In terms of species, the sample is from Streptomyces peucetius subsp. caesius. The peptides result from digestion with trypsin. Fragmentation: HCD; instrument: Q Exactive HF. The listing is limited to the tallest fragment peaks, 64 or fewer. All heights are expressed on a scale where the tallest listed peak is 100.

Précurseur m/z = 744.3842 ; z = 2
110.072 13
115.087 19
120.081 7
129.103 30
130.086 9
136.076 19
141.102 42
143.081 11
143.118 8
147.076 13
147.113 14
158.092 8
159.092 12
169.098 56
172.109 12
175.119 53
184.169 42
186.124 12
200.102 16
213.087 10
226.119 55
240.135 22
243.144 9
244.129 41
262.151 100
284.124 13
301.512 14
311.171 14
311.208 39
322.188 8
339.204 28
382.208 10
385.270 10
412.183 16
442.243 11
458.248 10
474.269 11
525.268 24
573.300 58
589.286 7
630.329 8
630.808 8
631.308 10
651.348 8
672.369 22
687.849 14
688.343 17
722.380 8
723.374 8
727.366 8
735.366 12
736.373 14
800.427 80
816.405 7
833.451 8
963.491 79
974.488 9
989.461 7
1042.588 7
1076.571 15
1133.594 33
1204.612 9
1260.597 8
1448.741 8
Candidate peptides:
1) ADPAGLYGAVPVDSR	0.90
PTMs: none | Monoisotopic mass: 1486.7416 Da | Error: +8.2 ppm | Bond coverage: 10 of 14 | Measured neutral mass: 1486.754 Da
Peak assignments:
110.072 13 (?)
115.087 19 (?)
120.081 7 (?)
129.103 30 (?)
130.086 9 (?)
136.076 19 (Y immonium)
141.102 42 (internal-PA-CO)
143.081 11 (?)
143.118 8 (?)
147.076 13 (?)
147.113 14 (?)
158.092 8 (y1-NH3)
159.092 12 (?)
169.098 56 (internal-PA)
172.109 12 (?)
175.119 53 (y1)
184.169 42 (?)
186.124 12 (?)
200.102 16 (?)
213.087 10 (internal-DP)
226.119 55 (internal-PAG)
240.135 22 (?)
243.144 9 (?)
244.129 41 (?)
262.151 100 (y2)
284.124 13 (b3)
301.512 14 (?)
311.171 14 (?)
311.208 39 (?)
322.188 8 (?)
339.204 28 (internal-PAGL)
382.208 10 (?)
385.270 10 (?)
412.183 16 (b5)
442.243 11 (?)
458.248 10 (?)
474.269 11 (?)
525.268 24 (b6)
573.300 58 (y5)
589.286 7 (?)
630.329 8 (?)
630.808 8 (?)
631.308 10 (?)
651.348 8 (y13++)
672.369 22 (y6)
687.849 14 (?)
688.343 17 (?)
722.380 8 (?)
723.374 8 (?)
727.366 8 (?)
735.366 12 (?)
736.373 14 (?)
800.427 80 (y8)
816.405 7 (?)
833.451 8 (?)
963.491 79 (y9)
974.488 9 (?)
989.461 7 (?)
1042.588 7 (?)
1076.571 15 (y10)
1133.594 33 (y11)
1204.612 9 (?)
1260.597 8 (?)
1448.741 8 (?)